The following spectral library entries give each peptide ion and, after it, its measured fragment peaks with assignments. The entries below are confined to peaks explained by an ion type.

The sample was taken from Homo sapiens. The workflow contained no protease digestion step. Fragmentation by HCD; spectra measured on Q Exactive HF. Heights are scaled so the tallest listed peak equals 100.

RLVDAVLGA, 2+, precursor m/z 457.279
```
(86.097 100) "Imm-L/I"
(147.077 57) "y2+"
(654.394 45) "b6+"
(72.082 35) "Imm-V"
(555.326 23) "b5+"
(90.056 22) "y1+"
(171.113 15) "internal AV"
(626.400 14) "a6+"
(260.161 12) "y3+"
(767.478 11) "b7+"
(484.289 11) "b4+"
(739.484 9) "a7+"
(143.118 4) "internal AV-CO"
(129.066 2) "y2-H2O+"
(824.500 1) "b8+"
(467.263 1) "b4-NH3+"
```
P(correct): 95%

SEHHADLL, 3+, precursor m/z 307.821
```
(86.097 100) "Imm-L/I"
(339.136 31) "b6++"
(132.102 9) "y1+"
(677.264 9) "b6+"
(461.189 8) "internal HHAD"
(189.087 6) "a2+"
(324.130 5) "internal HAD"
(110.072 4) "Imm-H"
(217.082 3) "b2+"
(491.201 3) "b4+"
(354.141 3) "b3+"
(275.125 2) "internal HH"
(330.131 2) "b6-H2O++"
(281.623 2) "b5++"
(562.239 1) "b5+"
(463.206 1) "a4+"
(246.103 1) "b4++"
(336.131 1) "b3-H2O+"
```
P(correct): 99%

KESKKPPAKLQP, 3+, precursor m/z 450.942
```
(116.071 100) "y1+"
(375.730 25) "y7++"
(653.399 23) "y6+"
(750.452 23) "y7+"
(635.389 17) "internal PPAKLQ"
(473.272 17) "b4+"
(601.369 16) "b5+"
(216.134 16) "internal SK"
(240.135 14) "b2-H2O+"
(618.378 13) "b11++"
(394.246 13) "internal KPPA"
(367.216 11) "y7-NH3++"
(327.203 11) "y6++"
(609.867 10) "b11-NH3++"
(538.336 10) "y10-H2O++"
(227.103 9) "y2-NH3+"
(341.201 9) "b6-NH3++"
(292.674 8) "b5-NH3++"
(545.342 8) "b10-H2O++"
(226.155 7) "internal KP"
(445.268 7) "precursor-NH3+++"
(173.093 7) "b3++"
(258.145 6) "b2+"
(195.114 6) "internal PP"
(455.261 6) "b4-H2O+"
(226.119 5) "y2-H2O+"
(344.230 5) "internal SKK"
(297.193 5) "internal PAK"
(349.715 5) "b6++"
(257.197 5) "internal KK"
(241.119 4) "b2-NH3+"
(609.371 4) "b11-H2O++"
(345.177 4) "b3+"
(547.340 4) "y10++"
(733.428 4) "y7-NH3+"
```
P(correct): 99%

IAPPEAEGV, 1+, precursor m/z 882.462
```
(698.337 100) "y7+"
(524.236 17) "internal PPEAE"
(70.066 15) "Imm-P"
(324.156 13) "internal PPE"
(395.193 10) "internal APPE"
(601.284 9) "y6+"
(195.113 4) "internal PP"
(298.140 4) "internal PEA"
(427.183 3) "internal PEAE"
(579.313 3) "b6+"
(86.097 3) "Imm-L/I"
(680.327 2) "y7-H2O+"
(201.088 2) "internal EA"
(185.129 2) "b2+"
(708.357 2) "b7+"
(581.257 2) "internal PPEAEG"
(227.103 2) "internal PE"
(282.182 1) "b3+"
(72.082 1) "Imm-V"
(102.056 1) "Imm-E"
(167.118 1) "internal PP-CO"
(769.377 1) "y8+"
(169.097 1) "internal AP"
(379.236 1) "b4+"
```
P(correct): 99%